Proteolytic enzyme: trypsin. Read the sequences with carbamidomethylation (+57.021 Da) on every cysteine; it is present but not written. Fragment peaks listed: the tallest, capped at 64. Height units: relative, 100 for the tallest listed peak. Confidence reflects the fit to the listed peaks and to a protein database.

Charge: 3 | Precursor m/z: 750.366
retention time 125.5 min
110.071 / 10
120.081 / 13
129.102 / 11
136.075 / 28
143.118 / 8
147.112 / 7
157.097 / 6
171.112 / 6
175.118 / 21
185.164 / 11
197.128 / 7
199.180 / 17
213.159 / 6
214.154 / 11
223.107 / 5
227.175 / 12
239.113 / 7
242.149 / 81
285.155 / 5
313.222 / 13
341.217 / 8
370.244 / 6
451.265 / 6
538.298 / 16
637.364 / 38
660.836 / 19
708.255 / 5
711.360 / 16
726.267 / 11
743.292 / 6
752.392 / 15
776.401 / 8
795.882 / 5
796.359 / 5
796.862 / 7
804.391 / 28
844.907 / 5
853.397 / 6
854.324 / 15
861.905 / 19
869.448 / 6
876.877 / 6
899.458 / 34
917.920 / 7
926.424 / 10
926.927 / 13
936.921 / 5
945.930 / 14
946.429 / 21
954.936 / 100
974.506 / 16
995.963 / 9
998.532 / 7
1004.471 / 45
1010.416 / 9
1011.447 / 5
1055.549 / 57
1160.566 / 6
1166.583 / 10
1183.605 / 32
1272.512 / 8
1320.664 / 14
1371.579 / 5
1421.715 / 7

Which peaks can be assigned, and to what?
954.936 → y17(2+)
242.149 → b3
1055.549 → y9
1004.471 → y18(2+)
637.364 → y5
899.458 → y7
1183.605 → y10
804.391 → y14(2+)
136.075 → Y immonium
175.118 → y1
946.429 → y17-NH3(2+)
861.905 → y15(2+)
660.836 → y11(2+)
538.298 → y4
711.360 → y12(2+)
752.392 → y6
1320.664 → y11
945.930 → y17-H2O(2+)
313.222 → a4
120.081 → F immonium
926.927 → y16(2+) 13C
185.164 → internal-IV-CO
214.154 → a3
129.102 → internal-VG-CO
926.424 → y16(2+)
110.071 → H immonium
1166.583 → y10-NH3
995.963 → y18-NH3(2+)
341.217 → b4
143.118 → internal-GI-CO
998.532 → y8
239.113 → internal-TH
1421.715 → y12
917.920 → y16-NH3(2+)
853.397 → y15-NH3(2+)
213.159 → internal-IV
171.112 → internal-GI
157.097 → internal-VG
451.265 → y3
285.155 → internal-QGV
795.882 → y14-NH3(2+)

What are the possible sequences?
AGIVGEDGETHQGVFDVSYLR (99%)

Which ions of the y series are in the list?
y1, y3, y4, y5, y6, y7, y8, y9, y10, y11, y12, y14, y15, y16, y17 and y18.

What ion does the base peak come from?
At m/z 954.936: y17(2+), corresponding to the last 17 residues (GEDGETHQGVFDVSYLR), charge 2+.